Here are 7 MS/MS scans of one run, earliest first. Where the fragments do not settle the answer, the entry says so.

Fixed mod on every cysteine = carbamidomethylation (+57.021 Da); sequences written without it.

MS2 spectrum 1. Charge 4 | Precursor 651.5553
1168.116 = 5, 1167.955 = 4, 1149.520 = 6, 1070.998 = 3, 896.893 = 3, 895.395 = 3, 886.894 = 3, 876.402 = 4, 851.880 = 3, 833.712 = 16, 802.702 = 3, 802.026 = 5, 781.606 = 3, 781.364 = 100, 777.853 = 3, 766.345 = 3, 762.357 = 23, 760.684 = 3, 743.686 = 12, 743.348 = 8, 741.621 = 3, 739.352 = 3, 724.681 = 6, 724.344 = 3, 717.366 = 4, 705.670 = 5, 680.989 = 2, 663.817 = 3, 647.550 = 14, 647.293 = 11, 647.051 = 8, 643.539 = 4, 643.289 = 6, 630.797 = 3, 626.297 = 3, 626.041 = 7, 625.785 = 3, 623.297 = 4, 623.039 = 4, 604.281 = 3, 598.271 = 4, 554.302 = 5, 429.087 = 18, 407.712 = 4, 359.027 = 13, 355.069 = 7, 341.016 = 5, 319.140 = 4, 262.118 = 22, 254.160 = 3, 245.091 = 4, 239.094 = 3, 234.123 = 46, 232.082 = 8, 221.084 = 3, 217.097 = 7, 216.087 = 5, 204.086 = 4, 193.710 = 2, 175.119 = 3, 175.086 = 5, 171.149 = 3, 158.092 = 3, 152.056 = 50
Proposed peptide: no peptide assigned

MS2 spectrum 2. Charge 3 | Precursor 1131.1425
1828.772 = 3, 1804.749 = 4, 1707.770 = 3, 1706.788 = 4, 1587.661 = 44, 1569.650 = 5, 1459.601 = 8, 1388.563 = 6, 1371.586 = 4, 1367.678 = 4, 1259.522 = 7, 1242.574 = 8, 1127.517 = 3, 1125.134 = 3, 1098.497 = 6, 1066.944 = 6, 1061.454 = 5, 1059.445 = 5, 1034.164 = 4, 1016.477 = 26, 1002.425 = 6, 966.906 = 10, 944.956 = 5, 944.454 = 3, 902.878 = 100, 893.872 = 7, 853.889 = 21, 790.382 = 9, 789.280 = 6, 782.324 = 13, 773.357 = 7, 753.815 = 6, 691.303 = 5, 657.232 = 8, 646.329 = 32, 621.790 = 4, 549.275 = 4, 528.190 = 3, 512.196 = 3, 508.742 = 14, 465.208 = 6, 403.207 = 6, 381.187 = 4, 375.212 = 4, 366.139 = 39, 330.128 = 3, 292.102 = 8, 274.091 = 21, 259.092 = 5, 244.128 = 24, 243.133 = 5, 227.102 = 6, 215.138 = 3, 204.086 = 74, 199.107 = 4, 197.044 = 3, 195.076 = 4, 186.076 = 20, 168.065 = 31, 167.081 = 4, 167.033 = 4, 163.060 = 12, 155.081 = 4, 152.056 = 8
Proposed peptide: LEEGVASDEEAEEAQPGSGPS[Phospho]PEPEGSPPAHPQ, probability 90%
Mass error: +0.2 ppm
Intensity explained: 58%
Identified fragments:
1828.772 = 3 b18+, 1804.749 = 4 y18+, 1707.770 = 3 ?, 1706.788 = 4 ?, 1587.661 = 44 b15+, 1569.650 = 5 b15-H2O+, 1459.601 = 8 b14+, 1388.563 = 6 b13+, 1371.586 = 4 ?, 1367.678 = 4 ?, 1259.522 = 7 b12+, 1242.574 = 8 y12+, 1127.517 = 3 y11-H2O+, 1125.134 = 3 parent-H2O+++, 1098.497 = 6 ?, 1066.944 = 6 y21++, 1061.454 = 5 ?, 1059.445 = 5 b10+, 1034.164 = 4 ?, 1016.477 = 26 y10+, 1002.425 = 6 y20++, 966.906 = 10 y19++, 944.956 = 5 ?, 944.454 = 3 ?, 902.878 = 100 y18++, 893.872 = 7 y18-H2O++, 853.889 = 21 y18-H3PO4++, 790.382 = 9 y8+, 789.280 = 6 ?, 782.324 = 13 y15++, 773.357 = 7 y8-NH3+, 753.815 = 6 y14++, 691.303 = 5 ?, 657.232 = 8 ?, 646.329 = 32 y6+, 621.790 = 4 y12++, 549.275 = 4 y5+, 528.190 = 3 ?, 512.196 = 3 ?, 508.742 = 14 y10++, 465.208 = 6 ?, 403.207 = 6 int(PPAH), 381.187 = 4 y3+, 375.212 = 4 ?, 366.139 = 39 ?, 330.128 = 3 int(EEA), 292.102 = 8 ?, 274.091 = 21 ?, 259.092 = 5 int(EE), 244.128 = 24 y2+, 243.133 = 5 b2+, 227.102 = 6 y2-NH3+, 215.138 = 3 a2+, 204.086 = 74 ?, 199.107 = 4 ?, 197.044 = 3 ?, 195.076 = 4 ?, 186.076 = 20 ?, 168.065 = 31 ?, 167.081 = 4 ?, 167.033 = 4 ?, 163.060 = 12 ?, 155.081 = 4 int(PG), 152.056 = 8 ?

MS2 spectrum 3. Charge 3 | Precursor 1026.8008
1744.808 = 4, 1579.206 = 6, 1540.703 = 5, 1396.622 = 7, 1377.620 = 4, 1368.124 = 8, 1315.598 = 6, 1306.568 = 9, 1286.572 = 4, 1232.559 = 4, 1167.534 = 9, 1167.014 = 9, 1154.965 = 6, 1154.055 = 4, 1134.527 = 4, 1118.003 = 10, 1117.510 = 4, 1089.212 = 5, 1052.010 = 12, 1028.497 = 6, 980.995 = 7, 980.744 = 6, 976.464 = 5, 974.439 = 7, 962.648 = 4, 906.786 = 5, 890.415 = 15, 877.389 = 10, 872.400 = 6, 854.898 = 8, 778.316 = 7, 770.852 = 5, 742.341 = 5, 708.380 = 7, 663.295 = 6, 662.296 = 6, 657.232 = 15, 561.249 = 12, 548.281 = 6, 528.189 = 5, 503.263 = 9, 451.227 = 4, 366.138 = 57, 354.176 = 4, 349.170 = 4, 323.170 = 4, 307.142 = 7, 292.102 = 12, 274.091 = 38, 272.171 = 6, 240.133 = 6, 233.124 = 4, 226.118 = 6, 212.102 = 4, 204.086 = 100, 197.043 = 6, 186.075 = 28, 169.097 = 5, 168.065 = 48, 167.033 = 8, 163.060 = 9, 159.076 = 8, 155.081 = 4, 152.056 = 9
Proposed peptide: SAGQGDVMVFVEDPEGNKEEAQVTPDSDK, probability 85%; alternatively another sequence or form, probability 15%
Mass error: +1.1 ppm
Intensity explained: 10%
Identified fragments:
1744.808 = 4 ?, 1579.206 = 6 ?, 1540.703 = 5 ?, 1396.622 = 7 ?, 1377.620 = 4 ?, 1368.124 = 8 y25++, 1315.598 = 6 ?, 1306.568 = 9 ?, 1286.572 = 4 ?, 1232.559 = 4 y22++, 1167.534 = 9 ?, 1167.014 = 9 ?, 1154.965 = 6 ?, 1154.055 = 4 ?, 1134.527 = 4 ?, 1118.003 = 10 y20++ iso1, 1117.510 = 4 y20++, 1089.212 = 5 ?, 1052.010 = 12 ?, 1028.497 = 6 ?, 980.995 = 7 ?, 980.744 = 6 ?, 976.464 = 5 ?, 974.439 = 7 b10-H2O+, 962.648 = 4 ?, 906.786 = 5 ?, 890.415 = 15 ?, 877.389 = 10 ?, 872.400 = 6 y16++, 854.898 = 8 ?, 778.316 = 7 ?, 770.852 = 5 ?, 742.341 = 5 ?, 708.380 = 7 ?, 663.295 = 6 ?, 662.296 = 6 y6+, 657.232 = 15 ?, 561.249 = 12 y5+, 548.281 = 6 ?, 528.189 = 5 ?, 503.263 = 9 ?, 451.227 = 4 ?, 366.138 = 57 ?, 354.176 = 4 ?, 349.170 = 4 y3+, 323.170 = 4 ?, 307.142 = 7 ?, 292.102 = 12 ?, 274.091 = 38 ?, 272.171 = 6 ?, 240.133 = 6 ?, 233.124 = 4 ?, 226.118 = 6 ?, 212.102 = 4 ?, 204.086 = 100 ?, 197.043 = 6 ?, 186.075 = 28 ?, 169.097 = 5 ?, 168.065 = 48 ?, 167.033 = 8 ?, 163.060 = 9 ?, 159.076 = 8 b2+, 155.081 = 4 ?, 152.056 = 9 ?

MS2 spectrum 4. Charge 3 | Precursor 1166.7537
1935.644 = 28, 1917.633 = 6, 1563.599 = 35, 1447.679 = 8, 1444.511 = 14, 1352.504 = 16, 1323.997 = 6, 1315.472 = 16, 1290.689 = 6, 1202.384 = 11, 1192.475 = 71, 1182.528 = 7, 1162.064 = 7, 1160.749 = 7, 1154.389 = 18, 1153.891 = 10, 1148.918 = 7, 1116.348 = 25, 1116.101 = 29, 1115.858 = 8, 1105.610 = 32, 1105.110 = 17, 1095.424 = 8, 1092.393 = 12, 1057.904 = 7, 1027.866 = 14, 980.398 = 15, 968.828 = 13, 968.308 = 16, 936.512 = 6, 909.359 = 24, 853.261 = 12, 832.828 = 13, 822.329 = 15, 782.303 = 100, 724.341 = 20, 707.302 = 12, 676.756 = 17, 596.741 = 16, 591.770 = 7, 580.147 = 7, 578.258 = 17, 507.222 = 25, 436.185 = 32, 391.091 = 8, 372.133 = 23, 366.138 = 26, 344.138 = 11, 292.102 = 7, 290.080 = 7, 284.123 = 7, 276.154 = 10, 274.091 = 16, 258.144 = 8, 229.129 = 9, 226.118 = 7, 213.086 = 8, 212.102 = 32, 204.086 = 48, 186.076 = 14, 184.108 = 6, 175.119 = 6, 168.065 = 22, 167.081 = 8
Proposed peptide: CSN[Deamidated]GCCIDSFLECDDTPNCPDASDEAACEK, probability 95%
Mass error: -0.3 ppm
Intensity explained: 60%
Identified fragments:
1935.644 = 28 b16+, 1917.633 = 6 b16-H2O+, 1563.599 = 35 y14+, 1447.679 = 8 ?, 1444.511 = 14 b12+, 1352.504 = 16 y12+, 1323.997 = 6 ?, 1315.472 = 16 b11+, 1290.689 = 6 ?, 1202.384 = 11 b10+, 1192.475 = 71 y11+, 1182.528 = 7 ?, 1162.064 = 7 ?, 1160.749 = 7 parent-H2O+++, 1154.389 = 18 ?, 1153.891 = 10 ?, 1148.918 = 7 ?, 1116.348 = 25 ?, 1116.101 = 29 ?, 1115.858 = 8 ?, 1105.610 = 32 ?, 1105.110 = 17 ?, 1095.424 = 8 y10+, 1092.393 = 12 y19++, 1057.904 = 7 ?, 1027.866 = 14 y18++, 980.398 = 15 y9+, 968.828 = 13 ?, 968.308 = 16 ?, 936.512 = 6 ?, 909.359 = 24 y8+, 853.261 = 12 b7+, 832.828 = 13 y15++, 822.329 = 15 y7+, 782.303 = 100 y14++, 724.341 = 20 ?, 707.302 = 12 y6+, 676.756 = 17 y12++, 596.741 = 16 y11++, 591.770 = 7 ?, 580.147 = 7 b5+, 578.258 = 17 y5+, 507.222 = 25 y4+, 436.185 = 32 y3+, 391.091 = 8 int(CDD), 372.133 = 23 int(PNC), 366.138 = 26 ?, 344.138 = 11 ?, 292.102 = 7 ?, 290.080 = 7 int(EC), 284.123 = 7 int(PDA), 276.154 = 10 y2+, 274.091 = 16 ?, 258.144 = 8 y2-H2O+, 229.129 = 9 ?, 226.118 = 7 ?, 213.086 = 8 int(PD), 212.102 = 32 int(PN), 204.086 = 48 ?, 186.076 = 14 ?, 184.108 = 6 int(PN-CO), 175.119 = 6 ?, 168.065 = 22 ?, 167.081 = 8 ?

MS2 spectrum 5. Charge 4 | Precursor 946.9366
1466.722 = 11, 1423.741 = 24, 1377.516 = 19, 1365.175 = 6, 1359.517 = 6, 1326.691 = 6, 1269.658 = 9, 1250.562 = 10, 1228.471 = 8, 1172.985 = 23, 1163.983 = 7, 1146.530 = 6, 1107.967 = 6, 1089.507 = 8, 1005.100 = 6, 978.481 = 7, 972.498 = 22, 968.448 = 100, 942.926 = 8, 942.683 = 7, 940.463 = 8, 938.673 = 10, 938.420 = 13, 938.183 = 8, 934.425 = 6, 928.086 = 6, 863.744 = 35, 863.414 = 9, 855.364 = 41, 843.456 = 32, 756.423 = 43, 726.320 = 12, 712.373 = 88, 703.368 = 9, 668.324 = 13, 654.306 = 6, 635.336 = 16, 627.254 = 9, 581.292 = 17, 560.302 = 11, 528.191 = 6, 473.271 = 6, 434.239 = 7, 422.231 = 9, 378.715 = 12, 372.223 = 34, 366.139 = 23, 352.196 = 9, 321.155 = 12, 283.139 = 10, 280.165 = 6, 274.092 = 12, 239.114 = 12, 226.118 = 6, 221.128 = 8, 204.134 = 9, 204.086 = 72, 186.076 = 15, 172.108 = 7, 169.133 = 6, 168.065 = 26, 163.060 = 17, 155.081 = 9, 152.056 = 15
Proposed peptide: THLCDVEIPGQGPM[Oxidation]CESNSTMPGPSLESPVSTPAGK isolated at M+1, probability 35%; alternatively THLCDVEIPGQGPMCESNSTM[Oxidation]PGPSLESPVSTPAGK isolated at M+1, probability 25%; alternatively THLCDVEIPGQGP[Oxidation]MCESNSTMPGPSLESPVSTPAGK isolated at M+1, probability 20%; alternatively THLCDVEIP[Oxidation]GQGPMCESNSTMPGPSLESPVSTPAGK isolated at M+1, probability 10%; alternatively another sequence or form, probability 10%
The site of the modification is ambiguous.
Identified fragments for the first candidate:
1466.722 = 11 ?, 1423.741 = 24 y15+, 1377.516 = 19 ?, 1365.175 = 6 ?, 1359.517 = 6 ?, 1326.691 = 6 y14+, 1269.658 = 9 y13+, 1250.562 = 10 ?, 1228.471 = 8 ?, 1172.985 = 23 ?, 1163.983 = 7 ?, 1146.530 = 6 ?, 1107.967 = 6 ?, 1089.507 = 8 ?, 1005.100 = 6 ?, 978.481 = 7 ?, 972.498 = 22 y10+, 968.448 = 100 b8+, 942.926 = 8 ?, 942.683 = 7 ?, 940.463 = 8 ?, 938.673 = 10 ?, 938.420 = 13 ?, 938.183 = 8 ?, 934.425 = 6 ?, 928.086 = 6 ?, 863.744 = 35 ?, 863.414 = 9 y18-NH3++, 855.364 = 41 b7+, 843.456 = 32 y9+, 756.423 = 43 y8+, 726.320 = 12 b6+, 712.373 = 88 y15++, 703.368 = 9 y15-H2O++, 668.324 = 13 ?, 654.306 = 6 b12++, 635.336 = 16 y13++, 627.254 = 9 b5+, 581.292 = 17 int(PGPSLE), 560.302 = 11 y6+, 528.191 = 6 ?, 473.271 = 6 y5+, 434.239 = 7 ?, 422.231 = 9 y9++, 378.715 = 12 y8++, 372.223 = 34 y4+, 366.139 = 23 ?, 352.196 = 9 b3+, 321.155 = 12 ?, 283.139 = 10 int(PGQ), 280.165 = 6 ?, 274.092 = 12 ?, 239.114 = 12 b2+, 226.118 = 6 int(PAG), 221.128 = 8 ?, 204.134 = 9 y2+, 204.086 = 72 ?, 186.076 = 15 ?, 172.108 = 7 ?, 169.133 = 6 ?, 168.065 = 26 ?, 163.060 = 17 ?, 155.081 = 9 int(PG), 152.056 = 15 ?

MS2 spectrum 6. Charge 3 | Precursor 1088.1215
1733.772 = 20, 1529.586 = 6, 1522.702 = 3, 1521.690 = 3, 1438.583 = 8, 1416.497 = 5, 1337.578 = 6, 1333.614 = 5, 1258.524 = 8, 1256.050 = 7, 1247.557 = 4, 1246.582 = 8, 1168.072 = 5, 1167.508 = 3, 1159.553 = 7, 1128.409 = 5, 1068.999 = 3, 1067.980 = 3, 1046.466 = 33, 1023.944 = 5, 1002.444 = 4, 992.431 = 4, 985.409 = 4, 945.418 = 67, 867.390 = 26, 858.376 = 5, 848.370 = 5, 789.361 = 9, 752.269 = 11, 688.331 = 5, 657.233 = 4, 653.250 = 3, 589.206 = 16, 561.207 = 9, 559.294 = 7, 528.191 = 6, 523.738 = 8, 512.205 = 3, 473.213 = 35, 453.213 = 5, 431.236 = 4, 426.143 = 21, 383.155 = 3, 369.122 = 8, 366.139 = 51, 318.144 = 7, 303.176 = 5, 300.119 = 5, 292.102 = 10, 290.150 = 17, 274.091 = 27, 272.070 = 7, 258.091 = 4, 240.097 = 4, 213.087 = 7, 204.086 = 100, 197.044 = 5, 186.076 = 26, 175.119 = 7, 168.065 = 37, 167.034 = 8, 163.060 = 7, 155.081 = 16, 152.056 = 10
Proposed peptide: CQ[Ammonia-loss]PGYYGDGFQCIPDSTSSLTPCEQQQR, probability 75%; alternatively another sequence or form, probability 25%
Identified fragments:
1733.772 = 20 y15+, 1529.586 = 6 b13+, 1522.702 = 3 y13+ iso1, 1521.690 = 3 y13+, 1438.583 = 8 ?, 1416.497 = 5 b12+, 1337.578 = 6 y23++, 1333.614 = 5 y11+, 1258.524 = 8 ?, 1256.050 = 7 y22++, 1247.557 = 4 ?, 1246.582 = 8 y10+, 1168.072 = 5 ?, 1167.508 = 3 ?, 1159.553 = 7 y9+, 1128.409 = 5 b10+, 1068.999 = 3 ?, 1067.980 = 3 y18++, 1046.466 = 33 y8+, 1023.944 = 5 ?, 1002.444 = 4 ?, 992.431 = 4 ?, 985.409 = 4 ?, 945.418 = 67 y7+, 867.390 = 26 y15++, 858.376 = 5 ?, 848.370 = 5 y6+, 789.361 = 9 ?, 752.269 = 11 b6+, 688.331 = 5 y5+, 657.233 = 4 ?, 653.250 = 3 ?, 589.206 = 16 b5+, 561.207 = 9 ?, 559.294 = 7 y4+, 528.191 = 6 ?, 523.738 = 8 y8++, 512.205 = 3 ?, 473.213 = 35 y7++, 453.213 = 5 ?, 431.236 = 4 y3+, 426.143 = 21 b4+, 383.155 = 3 ?, 369.122 = 8 b3+, 366.139 = 51 ?, 318.144 = 7 int(PGY), 303.176 = 5 y2+, 300.119 = 5 int(PDS), 292.102 = 10 ?, 290.150 = 17 ?, 274.091 = 27 ?, 272.070 = 7 b2+, 258.091 = 4 int(PC), 240.097 = 4 ?, 213.087 = 7 int(PD), 204.086 = 100 ?, 197.044 = 5 ?, 186.076 = 26 ?, 175.119 = 7 y1+, 168.065 = 37 ?, 167.034 = 8 ?, 163.060 = 7 ?, 155.081 = 16 int(PG), 152.056 = 10 ?

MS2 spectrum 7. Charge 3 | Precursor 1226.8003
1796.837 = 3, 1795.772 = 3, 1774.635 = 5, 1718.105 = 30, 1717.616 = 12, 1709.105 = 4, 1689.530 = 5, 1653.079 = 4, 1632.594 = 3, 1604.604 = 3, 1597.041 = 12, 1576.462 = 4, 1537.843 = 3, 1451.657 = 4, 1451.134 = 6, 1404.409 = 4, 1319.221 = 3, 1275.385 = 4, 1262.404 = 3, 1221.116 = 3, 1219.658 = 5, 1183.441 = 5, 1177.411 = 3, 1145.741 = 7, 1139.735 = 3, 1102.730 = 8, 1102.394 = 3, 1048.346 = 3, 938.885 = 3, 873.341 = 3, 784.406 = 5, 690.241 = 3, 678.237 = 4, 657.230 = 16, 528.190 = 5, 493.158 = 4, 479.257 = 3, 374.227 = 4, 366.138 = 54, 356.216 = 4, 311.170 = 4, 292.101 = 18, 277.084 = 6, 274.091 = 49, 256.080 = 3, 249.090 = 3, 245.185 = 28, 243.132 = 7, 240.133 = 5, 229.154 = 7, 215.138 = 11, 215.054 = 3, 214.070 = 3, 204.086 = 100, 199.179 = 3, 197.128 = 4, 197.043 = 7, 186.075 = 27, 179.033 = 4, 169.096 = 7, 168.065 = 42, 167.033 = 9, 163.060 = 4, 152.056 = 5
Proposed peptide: M[Oxidation]ESEGGADDS[Phospho]AEEGDLLDDDDNEDRGDDQLELI, probability 90%
Mass error: -1.4 ppm
Intensity explained: 20%
Identified fragments:
1796.837 = 3 ?, 1795.772 = 3 ?, 1774.635 = 5 ?, 1718.105 = 30 b31++ iso1, 1717.616 = 12 b31++, 1709.105 = 4 b31-NH3++, 1689.530 = 5 b16+, 1653.079 = 4 b30++, 1632.594 = 3 ?, 1604.604 = 3 ?, 1597.041 = 12 ?, 1576.462 = 4 b15+, 1537.843 = 3 ?, 1451.657 = 4 ?, 1451.134 = 6 ?, 1404.409 = 4 b13+, 1319.221 = 3 ?, 1275.385 = 4 ?, 1262.404 = 3 ?, 1221.116 = 3 parent-NH3+++, 1219.658 = 5 ?, 1183.441 = 5 ?, 1177.411 = 3 ?, 1145.741 = 7 ?, 1139.735 = 3 ?, 1102.730 = 8 ?, 1102.394 = 3 ?, 1048.346 = 3 b11-H3PO4+, 938.885 = 3 y16++, 873.341 = 3 ?, 784.406 = 5 ?, 690.241 = 3 ?, 678.237 = 4 b7+, 657.230 = 16 ?, 528.190 = 5 ?, 493.158 = 4 b4+, 479.257 = 3 ?, 374.227 = 4 y3+, 366.138 = 54 ?, 356.216 = 4 y3-H2O+, 311.170 = 4 ?, 292.101 = 18 ?, 277.084 = 6 b2+, 274.091 = 49 ?, 256.080 = 3 ?, 249.090 = 3 a2+, 245.185 = 28 y2+, 243.132 = 7 ?, 240.133 = 5 ?, 229.154 = 7 ?, 215.138 = 11 ?, 215.054 = 3 ?, 214.070 = 3 ?, 204.086 = 100 ?, 199.179 = 3 ?, 197.128 = 4 ?, 197.043 = 7 ?, 186.075 = 27 ?, 179.033 = 4 ?, 169.096 = 7 ?, 168.065 = 42 ?, 167.033 = 9 ?, 163.060 = 4 ?, 152.056 = 5 ?

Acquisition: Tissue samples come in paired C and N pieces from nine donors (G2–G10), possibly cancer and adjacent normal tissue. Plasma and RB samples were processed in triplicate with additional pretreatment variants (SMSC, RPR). Digest: trypsin. Fragmentation was carried out by HCD.